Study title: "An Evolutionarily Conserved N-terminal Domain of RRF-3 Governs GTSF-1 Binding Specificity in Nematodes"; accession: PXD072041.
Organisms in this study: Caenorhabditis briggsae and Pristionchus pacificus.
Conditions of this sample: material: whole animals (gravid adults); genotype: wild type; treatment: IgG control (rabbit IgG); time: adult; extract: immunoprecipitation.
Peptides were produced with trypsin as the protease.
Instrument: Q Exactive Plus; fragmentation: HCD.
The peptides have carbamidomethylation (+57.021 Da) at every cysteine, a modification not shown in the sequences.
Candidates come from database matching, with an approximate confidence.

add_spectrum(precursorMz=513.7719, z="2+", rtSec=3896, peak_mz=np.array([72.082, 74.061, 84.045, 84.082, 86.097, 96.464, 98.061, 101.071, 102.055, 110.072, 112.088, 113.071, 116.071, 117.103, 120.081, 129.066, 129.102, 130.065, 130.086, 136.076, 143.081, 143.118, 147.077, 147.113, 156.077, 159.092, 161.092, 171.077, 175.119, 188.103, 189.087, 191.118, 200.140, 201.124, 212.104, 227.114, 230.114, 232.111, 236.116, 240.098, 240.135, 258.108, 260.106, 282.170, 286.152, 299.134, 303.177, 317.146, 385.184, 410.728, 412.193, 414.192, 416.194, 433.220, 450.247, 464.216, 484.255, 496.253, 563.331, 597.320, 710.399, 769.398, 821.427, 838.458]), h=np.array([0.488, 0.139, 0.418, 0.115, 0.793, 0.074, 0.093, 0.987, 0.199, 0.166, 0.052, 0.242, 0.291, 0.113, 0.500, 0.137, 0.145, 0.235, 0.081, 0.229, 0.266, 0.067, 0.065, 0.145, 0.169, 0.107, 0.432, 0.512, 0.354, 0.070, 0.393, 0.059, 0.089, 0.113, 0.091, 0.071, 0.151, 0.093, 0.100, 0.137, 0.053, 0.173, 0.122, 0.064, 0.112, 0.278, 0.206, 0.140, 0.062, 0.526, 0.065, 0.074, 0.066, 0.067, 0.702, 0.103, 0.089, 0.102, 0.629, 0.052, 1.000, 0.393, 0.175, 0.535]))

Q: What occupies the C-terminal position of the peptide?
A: Arginine, i.e. R.

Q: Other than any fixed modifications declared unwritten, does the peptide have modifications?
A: No reportable modification.

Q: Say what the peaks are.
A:
175.119  y1 +R
303.177  y2 +Q
450.247  y3 +F
563.331  y4 +I
282.170  y4²⁺
710.399  y5 +F
838.458  y6 +Q
189.087  b2 +ST
317.146  b3 +Q
464.216  b4 +F
286.152  y2-NH3
433.220  y3-NH3
821.427  y6-NH3
171.077  b2-H2O
299.134  b3-H2O
161.092  a2
212.104  internal-TQ-H2O
230.114  internal-TQ
74.061  imm. T
84.045  imm. Q-NH3
86.097  imm. L/I
101.071  imm. Q
112.088  imm. R-NH3
120.081  imm. F

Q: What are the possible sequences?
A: STQFIFQR, 99%